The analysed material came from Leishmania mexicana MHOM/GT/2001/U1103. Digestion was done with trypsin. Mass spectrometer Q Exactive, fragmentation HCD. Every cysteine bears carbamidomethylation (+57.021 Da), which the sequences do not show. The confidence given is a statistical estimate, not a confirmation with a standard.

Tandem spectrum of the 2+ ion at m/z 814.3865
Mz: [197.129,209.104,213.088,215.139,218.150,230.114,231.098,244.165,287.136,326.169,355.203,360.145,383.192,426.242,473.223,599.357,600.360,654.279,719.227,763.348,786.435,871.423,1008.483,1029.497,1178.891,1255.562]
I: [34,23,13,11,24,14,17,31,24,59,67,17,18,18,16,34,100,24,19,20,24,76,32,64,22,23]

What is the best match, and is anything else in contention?
LTEEFHTEQSAHAK (99%)

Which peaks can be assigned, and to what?
871.423 = y8 | 355.203 = y3 | 326.169 = b3-H2O | 197.129 = b2-H2O | 1008.483 = y9 | 218.150 = y2 | 287.136 = internal-QSA | 209.104 = internal-AH | 1255.562 = b11-H2O | 426.242 = y4 | 231.098 = internal-TE | 473.223 = b4 | 213.088 = internal-TE-H2O | 215.139 = b2

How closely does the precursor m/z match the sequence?
The calculated m/z comes out at 814.3892, for an error of -3.3 ppm.

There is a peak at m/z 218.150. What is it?
m/z 218.150 = y2; the last 2 residues (AK), charge 1+.

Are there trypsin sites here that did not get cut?
No missed cleavages.

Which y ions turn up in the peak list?
y2, y3, y4, y8 and y9.